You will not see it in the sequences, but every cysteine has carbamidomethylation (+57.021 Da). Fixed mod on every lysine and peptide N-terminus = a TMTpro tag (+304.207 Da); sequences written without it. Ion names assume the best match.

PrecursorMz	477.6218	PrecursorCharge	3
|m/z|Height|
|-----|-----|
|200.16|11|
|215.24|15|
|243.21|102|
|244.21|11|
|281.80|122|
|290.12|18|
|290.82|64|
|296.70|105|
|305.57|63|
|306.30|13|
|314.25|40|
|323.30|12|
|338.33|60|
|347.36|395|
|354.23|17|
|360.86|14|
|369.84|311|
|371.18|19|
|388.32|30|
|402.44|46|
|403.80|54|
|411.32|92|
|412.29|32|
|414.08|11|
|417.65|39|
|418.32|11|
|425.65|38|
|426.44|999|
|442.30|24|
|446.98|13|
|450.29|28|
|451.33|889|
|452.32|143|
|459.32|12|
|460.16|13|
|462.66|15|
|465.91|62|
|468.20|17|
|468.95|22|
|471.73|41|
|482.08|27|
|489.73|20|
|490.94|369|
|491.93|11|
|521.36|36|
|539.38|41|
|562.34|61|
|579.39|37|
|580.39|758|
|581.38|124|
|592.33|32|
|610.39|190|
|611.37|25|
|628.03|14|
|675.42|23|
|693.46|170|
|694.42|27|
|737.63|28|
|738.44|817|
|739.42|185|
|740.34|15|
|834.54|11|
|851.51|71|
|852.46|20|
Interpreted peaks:
451.33 y1+
580.39 y2+
290.82 y2++
693.46 y3+
347.36 y3++
411.32 y4++
539.38 b2+
610.39 b3+
738.44 b4+
369.84 b4++
851.51 b5+
426.44 b5++
490.94 b6++
562.34 y2-H2O+
675.42 y3-H2O+
521.36 b2-H2O+
592.33 b3-H2O+
581.38 y2+ isotope
611.37 b3+ isotope
694.42 y3+ isotope
739.42 b4+ isotope
852.46 b5+ isotope
Peptide: FSAQLEK
ID confidence: 99%
Other possibilities: none
Modifications: only the fixed ones
Backbone bonds with an ion: 5 of 6
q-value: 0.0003
Protein's organism: Rattus norvegicus
Residues the ladder does not order: F1-S2

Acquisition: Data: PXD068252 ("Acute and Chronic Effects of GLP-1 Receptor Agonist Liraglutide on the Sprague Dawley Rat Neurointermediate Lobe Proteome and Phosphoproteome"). The material is from Rattus norvegicus. Sample conditions: material: neurointermediate lobe of pituitary; strain: Sprague Dawley; fraction: 12. Digestion protease: trypsin. These are CID spectra acquired on Orbitrap Fusion Lumos. Fragment masses are of low resolution, good to about 0.5 m/z.